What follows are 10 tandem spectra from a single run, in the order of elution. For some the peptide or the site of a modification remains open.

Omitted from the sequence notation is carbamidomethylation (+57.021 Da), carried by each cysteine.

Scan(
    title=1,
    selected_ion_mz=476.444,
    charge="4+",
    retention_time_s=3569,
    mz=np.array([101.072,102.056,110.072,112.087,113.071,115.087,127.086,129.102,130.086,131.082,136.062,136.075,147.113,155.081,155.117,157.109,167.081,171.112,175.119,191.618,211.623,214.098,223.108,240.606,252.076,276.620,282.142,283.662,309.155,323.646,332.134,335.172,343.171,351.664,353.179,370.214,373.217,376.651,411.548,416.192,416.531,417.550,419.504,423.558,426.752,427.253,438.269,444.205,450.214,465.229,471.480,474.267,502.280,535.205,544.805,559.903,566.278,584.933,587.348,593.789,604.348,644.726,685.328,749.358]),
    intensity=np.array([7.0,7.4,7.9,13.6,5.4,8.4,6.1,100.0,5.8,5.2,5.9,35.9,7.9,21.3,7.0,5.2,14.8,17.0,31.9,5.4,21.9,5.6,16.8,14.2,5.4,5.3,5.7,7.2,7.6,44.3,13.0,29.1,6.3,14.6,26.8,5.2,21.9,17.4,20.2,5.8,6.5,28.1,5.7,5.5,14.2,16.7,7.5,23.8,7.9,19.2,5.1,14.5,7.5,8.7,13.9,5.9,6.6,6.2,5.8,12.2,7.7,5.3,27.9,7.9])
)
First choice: no peptide assigned
Precursor neutral mass: 1901.747 Da

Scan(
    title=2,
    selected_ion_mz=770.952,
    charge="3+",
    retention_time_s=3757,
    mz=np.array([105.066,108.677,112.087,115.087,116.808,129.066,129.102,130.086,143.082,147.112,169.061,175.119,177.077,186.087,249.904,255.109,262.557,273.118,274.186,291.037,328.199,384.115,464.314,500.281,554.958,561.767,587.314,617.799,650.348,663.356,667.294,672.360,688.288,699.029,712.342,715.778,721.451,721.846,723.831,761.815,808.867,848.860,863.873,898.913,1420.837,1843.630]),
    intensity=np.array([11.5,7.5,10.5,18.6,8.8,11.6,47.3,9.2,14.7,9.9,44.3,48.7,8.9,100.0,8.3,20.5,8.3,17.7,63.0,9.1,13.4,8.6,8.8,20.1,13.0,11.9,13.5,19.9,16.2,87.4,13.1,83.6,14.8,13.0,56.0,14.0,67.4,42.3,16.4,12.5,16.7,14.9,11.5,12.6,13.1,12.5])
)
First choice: no reliable match
Precursor neutral mass: 2309.834 Da

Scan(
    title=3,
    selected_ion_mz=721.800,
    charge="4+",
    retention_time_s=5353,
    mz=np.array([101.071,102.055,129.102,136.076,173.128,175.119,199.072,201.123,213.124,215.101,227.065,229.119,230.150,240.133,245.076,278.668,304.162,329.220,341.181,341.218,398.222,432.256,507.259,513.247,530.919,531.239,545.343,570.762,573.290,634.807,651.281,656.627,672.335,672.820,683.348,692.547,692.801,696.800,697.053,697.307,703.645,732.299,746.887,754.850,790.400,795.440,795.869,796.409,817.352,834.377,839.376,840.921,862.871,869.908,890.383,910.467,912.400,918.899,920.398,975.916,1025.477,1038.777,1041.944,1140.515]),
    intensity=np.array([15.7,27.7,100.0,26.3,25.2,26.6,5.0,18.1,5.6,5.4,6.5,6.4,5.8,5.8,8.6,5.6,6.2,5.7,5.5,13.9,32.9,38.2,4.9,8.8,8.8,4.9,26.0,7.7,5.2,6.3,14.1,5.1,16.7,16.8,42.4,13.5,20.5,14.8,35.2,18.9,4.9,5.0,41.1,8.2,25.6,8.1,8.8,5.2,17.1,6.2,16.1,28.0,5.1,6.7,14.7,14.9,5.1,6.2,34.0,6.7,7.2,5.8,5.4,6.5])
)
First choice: no confident match
Precursor neutral mass: 2883.171 Da

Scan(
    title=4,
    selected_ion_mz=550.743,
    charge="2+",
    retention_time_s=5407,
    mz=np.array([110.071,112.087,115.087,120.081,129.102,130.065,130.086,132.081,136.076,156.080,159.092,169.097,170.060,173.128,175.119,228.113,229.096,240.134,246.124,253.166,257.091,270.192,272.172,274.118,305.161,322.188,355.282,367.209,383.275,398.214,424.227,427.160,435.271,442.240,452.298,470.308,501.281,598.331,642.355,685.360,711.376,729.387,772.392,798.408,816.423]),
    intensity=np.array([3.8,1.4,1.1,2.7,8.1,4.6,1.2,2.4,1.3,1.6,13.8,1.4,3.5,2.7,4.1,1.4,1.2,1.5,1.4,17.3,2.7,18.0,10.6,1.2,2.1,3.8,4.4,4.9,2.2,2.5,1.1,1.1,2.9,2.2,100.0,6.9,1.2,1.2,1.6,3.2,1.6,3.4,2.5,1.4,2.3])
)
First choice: WSSTVTS[Phospho]PR 0.60; else WSSTVT[Phospho]SPR 0.15; else WSST[Phospho]VTSPR 0.10; else WSS[Phospho]TVTSPR 0.05
The peaks do not settle the modification site.
Precursor neutral mass: 1099.471 Da
Interpreted peaks, assuming the first:
ion	m/z
immonium W	159.092
y2	272.172
y1	175.119
y7-98	729.387
y8-98	816.423
y4-98	442.240
y6-98	642.355
a2	246.124
immonium R-17	112.087
b2	274.118

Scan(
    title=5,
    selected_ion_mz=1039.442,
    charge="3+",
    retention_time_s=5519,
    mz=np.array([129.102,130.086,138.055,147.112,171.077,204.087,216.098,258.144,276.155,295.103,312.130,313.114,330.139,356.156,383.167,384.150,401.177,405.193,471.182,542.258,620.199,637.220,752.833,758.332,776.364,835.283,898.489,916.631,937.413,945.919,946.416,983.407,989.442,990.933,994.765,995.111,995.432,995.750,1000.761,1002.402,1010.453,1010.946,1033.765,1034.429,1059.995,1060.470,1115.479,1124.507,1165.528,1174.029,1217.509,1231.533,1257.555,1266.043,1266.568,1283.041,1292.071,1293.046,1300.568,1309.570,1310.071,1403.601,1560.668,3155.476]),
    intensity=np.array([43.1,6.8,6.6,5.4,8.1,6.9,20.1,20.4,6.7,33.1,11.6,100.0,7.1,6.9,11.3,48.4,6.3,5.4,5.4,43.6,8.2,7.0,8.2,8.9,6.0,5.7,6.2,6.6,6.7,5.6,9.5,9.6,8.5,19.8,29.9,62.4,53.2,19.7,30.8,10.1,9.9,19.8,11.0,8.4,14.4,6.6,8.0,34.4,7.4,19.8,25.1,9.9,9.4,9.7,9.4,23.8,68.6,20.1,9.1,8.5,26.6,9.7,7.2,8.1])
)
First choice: QSNASS[Phospho]DVEVEEKETSVSKEDTDHEEK 0.95
Modified residues: phosphorylation on S6
Share of listed intensity explained: 50%
Precursor neutral mass: 3115.304 Da
Interpreted peaks:
ion	m/z
b3-17	313.114
b4-17	384.150
y4	542.258
y1-18	129.102
y19^2	1124.507
y10	1217.509
y2-18	258.144
b2	216.098
y20^2	1174.029
y18^2	1059.995
b3-18	312.130
b4-18	383.167
precursor-17^3	1033.765
y8	1002.402
y17^2	1010.453
y21^2	1231.533
y12	1403.601
y22-98^2	1266.043
y16^2 13C	946.416
y6	758.332
y23-98^2	1309.570
y13^2	752.833
y20-17^2	1165.528
b3	330.139
y1-17	130.086
y16-17^2	937.413
y2	276.155
b4	401.177
y16^2	945.919
b5-17	471.182
y1	147.112
y3	405.193

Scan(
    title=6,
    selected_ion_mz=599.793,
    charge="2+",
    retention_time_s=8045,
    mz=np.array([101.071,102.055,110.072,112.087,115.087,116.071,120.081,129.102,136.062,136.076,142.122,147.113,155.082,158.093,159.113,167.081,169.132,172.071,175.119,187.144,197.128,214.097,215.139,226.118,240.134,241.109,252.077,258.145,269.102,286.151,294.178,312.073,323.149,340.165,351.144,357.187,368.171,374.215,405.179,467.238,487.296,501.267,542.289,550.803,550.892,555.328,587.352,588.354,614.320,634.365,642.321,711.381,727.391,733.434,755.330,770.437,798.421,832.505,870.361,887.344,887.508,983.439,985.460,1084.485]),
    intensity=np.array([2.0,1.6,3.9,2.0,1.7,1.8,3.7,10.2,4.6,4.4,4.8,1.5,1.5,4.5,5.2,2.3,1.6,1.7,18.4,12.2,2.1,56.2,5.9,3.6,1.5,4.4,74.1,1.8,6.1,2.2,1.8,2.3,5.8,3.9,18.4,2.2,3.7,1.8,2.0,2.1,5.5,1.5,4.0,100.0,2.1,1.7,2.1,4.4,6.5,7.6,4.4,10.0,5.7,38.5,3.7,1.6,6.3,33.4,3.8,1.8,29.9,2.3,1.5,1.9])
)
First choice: none found
Precursor neutral mass: 1197.571 Da

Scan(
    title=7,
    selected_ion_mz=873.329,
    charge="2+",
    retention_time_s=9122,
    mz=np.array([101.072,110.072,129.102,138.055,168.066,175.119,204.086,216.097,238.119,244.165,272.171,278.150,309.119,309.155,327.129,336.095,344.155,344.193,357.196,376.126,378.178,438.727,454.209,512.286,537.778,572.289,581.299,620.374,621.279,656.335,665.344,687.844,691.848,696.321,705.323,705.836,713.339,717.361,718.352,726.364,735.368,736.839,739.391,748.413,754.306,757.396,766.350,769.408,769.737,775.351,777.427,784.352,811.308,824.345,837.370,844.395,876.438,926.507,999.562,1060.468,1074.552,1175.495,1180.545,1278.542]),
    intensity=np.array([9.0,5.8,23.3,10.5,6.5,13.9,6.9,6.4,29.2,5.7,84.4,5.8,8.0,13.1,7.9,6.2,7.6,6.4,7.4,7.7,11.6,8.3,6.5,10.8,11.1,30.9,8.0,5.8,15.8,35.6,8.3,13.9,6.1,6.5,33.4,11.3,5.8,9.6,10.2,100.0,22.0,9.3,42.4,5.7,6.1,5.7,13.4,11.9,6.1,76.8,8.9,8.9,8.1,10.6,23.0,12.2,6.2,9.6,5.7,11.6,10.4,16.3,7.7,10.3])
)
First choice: not identified
Precursor neutral mass: 1744.643 Da

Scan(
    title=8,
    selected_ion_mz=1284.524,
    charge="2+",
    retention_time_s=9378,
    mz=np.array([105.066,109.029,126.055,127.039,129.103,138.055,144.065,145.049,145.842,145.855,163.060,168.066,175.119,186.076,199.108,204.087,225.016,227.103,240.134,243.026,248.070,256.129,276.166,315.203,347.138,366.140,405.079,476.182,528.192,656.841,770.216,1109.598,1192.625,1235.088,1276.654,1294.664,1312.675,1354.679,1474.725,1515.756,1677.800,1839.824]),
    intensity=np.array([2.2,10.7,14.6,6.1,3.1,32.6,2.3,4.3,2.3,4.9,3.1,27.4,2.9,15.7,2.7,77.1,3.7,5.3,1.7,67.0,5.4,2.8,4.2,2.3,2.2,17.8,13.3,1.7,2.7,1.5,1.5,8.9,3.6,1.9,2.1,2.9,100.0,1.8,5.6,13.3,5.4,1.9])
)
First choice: no reliable match
Precursor neutral mass: 2567.033 Da

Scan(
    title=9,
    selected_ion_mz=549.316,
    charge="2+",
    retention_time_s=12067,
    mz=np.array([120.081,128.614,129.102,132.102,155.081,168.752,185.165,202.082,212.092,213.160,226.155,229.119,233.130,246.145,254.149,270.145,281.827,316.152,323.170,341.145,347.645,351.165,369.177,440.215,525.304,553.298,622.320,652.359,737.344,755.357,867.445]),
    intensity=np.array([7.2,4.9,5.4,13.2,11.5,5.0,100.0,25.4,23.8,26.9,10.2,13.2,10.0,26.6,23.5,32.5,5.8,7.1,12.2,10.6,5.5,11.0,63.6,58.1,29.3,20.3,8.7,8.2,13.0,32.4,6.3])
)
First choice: VLPGVDALSNI 0.80
Precursor neutral mass: 1096.617 Da
Interpreted peaks:
ion	m/z
a2	185.165
PGVD internal	369.177
PGVDA internal	440.215
b2	213.160
y2	246.145
PGV internal	254.149
PGVDAL internal	553.298
y1	132.102
y2-17	229.119
b7	652.359
y3-17	316.152
y9-18	867.445

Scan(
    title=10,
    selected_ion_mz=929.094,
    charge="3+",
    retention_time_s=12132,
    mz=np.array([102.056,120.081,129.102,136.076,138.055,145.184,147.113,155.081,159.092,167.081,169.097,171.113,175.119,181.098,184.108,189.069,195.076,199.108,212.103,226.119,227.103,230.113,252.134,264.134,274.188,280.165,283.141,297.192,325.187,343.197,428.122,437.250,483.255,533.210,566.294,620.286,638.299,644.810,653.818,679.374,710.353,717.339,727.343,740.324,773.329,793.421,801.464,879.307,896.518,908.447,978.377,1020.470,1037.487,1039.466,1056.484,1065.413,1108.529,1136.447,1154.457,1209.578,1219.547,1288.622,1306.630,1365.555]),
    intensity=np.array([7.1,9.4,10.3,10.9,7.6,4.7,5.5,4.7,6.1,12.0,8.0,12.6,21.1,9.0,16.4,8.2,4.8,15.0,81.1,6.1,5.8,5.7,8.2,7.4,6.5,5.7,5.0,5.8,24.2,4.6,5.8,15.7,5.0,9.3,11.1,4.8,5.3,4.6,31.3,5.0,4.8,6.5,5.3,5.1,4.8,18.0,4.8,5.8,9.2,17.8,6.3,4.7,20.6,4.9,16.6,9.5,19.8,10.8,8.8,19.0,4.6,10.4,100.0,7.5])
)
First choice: no reliable match
Precursor neutral mass: 2784.260 Da

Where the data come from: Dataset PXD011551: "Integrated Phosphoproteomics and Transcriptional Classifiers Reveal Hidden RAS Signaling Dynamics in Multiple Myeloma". Derived from Homo sapiens. Phosphoproteomics of human multiple myeloma cell lines to study RAS-related signaling. Here two lines, MM.1S and AMO-1, are profiled in three biological replicates each, label-free. Recorded for this sample: health: multiple myeloma; strain: AMO-1; extract: phosphopeptide enrichment (Fe3+-IMAC). The proteins underwent trypsin digestion. Data were collected with HCD fragmentation on Q Exactive Plus.